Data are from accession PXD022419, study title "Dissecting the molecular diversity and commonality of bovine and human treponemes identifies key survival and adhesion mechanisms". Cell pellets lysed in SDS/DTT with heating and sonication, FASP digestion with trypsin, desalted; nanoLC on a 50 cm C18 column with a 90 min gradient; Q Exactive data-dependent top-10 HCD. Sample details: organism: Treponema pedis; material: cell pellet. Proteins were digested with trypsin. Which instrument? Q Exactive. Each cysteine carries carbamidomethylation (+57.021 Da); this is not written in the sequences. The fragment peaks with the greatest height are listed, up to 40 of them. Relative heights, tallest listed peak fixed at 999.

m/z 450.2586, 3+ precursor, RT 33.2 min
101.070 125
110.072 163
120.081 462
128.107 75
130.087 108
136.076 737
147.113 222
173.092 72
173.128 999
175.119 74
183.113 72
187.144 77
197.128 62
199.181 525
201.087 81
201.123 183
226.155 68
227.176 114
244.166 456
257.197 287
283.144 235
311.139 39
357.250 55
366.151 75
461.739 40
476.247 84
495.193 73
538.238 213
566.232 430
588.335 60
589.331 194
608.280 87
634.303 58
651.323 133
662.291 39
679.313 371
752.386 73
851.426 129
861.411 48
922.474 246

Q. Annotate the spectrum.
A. 147.113 [y1] | 244.166 [y2] | 357.250 [y3] | 922.474 [y8] | 461.739 [y8++] | 227.176 [b2] | 130.087 [y1-NH3] | 226.155 [y2-H2O] | 199.181 [a2] | 366.151 [NNH internal] | 495.193 [ENNH internal] | 110.072 [immonium H]

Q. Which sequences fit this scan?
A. {"ILTVAENNHIPK": "almost certain, 99%"}